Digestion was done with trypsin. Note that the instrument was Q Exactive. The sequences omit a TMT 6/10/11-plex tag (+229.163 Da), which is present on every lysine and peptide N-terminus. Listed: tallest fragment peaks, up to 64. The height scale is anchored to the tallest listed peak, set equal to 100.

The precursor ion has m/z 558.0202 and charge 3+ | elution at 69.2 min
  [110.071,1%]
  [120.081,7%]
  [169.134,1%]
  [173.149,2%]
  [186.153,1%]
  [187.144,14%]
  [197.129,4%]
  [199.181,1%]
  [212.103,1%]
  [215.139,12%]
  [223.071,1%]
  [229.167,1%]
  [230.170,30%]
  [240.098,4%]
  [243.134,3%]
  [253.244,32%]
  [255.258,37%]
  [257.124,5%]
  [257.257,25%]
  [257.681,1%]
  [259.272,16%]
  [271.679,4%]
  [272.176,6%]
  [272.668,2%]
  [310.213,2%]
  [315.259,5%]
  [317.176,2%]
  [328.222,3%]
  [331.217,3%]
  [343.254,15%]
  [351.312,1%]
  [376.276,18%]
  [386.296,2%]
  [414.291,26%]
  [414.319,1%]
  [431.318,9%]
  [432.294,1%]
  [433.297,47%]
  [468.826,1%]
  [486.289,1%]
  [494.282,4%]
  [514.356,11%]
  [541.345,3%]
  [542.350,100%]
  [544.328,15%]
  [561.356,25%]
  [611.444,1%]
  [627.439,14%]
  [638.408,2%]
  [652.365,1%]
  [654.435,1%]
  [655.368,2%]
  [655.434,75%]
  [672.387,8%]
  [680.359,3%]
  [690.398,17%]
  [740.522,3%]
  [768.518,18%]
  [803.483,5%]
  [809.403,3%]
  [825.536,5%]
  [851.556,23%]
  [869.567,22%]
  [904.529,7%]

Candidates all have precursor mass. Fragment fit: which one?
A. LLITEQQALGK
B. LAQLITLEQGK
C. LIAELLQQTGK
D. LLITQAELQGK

Choice B, LAQLITLEQGK. In terms of matched b and y ions, the counts are 3 for A, 12 for B, 3 for C and 6 for D.

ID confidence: 0.99
Fragment annotation:
187.144: int. IT-CO
197.129: int. IT-H2O
215.139: int. IT
230.170: cleaved tag
243.134: int. LE
272.668: y3-NH3²⁺
310.213: int. LIT-H2O
315.259: a1
328.222: int. LIT
343.254: b1
376.276: y1
386.296: a2
414.291: b2
433.297: y2
514.356: a3
542.350: b3
544.328: y3-NH3
561.356: y3
627.439: a4
638.408: b4-NH3
655.434: b4
672.387: y4-H2O
690.398: y4
740.522: a5
768.518: b5
803.483: y5
851.556: b6-H2O
869.567: b6
904.529: y6